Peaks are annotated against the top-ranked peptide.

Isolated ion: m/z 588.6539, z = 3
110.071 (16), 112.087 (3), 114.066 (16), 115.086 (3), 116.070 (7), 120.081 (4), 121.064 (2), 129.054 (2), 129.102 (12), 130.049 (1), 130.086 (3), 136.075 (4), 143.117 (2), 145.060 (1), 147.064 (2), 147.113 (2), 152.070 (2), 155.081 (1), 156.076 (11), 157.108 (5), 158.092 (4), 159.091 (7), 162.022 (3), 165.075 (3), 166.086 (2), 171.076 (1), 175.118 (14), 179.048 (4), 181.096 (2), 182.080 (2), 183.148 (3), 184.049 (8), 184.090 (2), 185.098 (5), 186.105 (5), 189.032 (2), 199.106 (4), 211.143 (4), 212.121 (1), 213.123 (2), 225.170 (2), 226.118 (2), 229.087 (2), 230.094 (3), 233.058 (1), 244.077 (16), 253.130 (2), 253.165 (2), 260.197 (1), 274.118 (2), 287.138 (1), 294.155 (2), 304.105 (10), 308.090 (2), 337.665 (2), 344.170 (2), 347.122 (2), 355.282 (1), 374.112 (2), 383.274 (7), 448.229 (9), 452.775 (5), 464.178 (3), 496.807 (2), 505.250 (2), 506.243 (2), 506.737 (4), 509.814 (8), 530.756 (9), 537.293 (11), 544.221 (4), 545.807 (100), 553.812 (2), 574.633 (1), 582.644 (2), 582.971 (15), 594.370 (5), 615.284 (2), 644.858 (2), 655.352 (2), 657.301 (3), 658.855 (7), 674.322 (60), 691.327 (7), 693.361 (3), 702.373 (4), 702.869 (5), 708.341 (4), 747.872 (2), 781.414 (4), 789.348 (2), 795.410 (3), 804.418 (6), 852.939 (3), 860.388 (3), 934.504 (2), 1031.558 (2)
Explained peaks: y1 +R (175.118) | y3 +SW (448.229) | y5 +PE (674.322) | y5++ (337.665) | y6 +D (789.348) | y7 +A (860.388) | y13++ (691.327) | y14++ +L (747.872) | y15++ +L (804.418) | b3 +RLL (383.274) | b6 +PGG (594.370) | b9++ +PGR (452.775) | b11++ +AD (545.807) | b13++ +PE (658.855) | b14++ +S (702.373) | b15++ +W (795.410) | y1-H2O (157.108) | y1-NH3 (158.092) | y2-NH3 (344.170) | y5-NH3 (657.301) | b2-NH3 (253.165) | b11-NH3++ (537.293) | b14-H2O++ (693.361) | a3 (355.282) | precursor-H2O+++ (582.644) | precursor-NH3+++ (582.971) | internal PG (155.081) | internal LP-CO (183.148) | internal LP (211.143) | internal SW (274.118) | imm R-NH3 (112.087) | imm W (159.091) | b14++ M+1 (702.869)
Proposed sequence: RLLPGGPGRADPESWR (confident, 99%)
Formula: C77H122N26O22 | Calculated monoisotopic mass: 1762.9227 Da | Cleavages seen: 10 of 15 | From protein: Transmembrane protein 178A (TMEM178A, Q8NBL3) | Observed mass: 1762.940 Da

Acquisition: Organism of origin: Homo sapiens. Sample details: material: urine; clinical group: healthy; extract: endogenous peptide fraction (ultrafiltrate); fraction: fraction 7-9; method: LC-MS/MS, Q Exactive. Fragmentation method: HCD.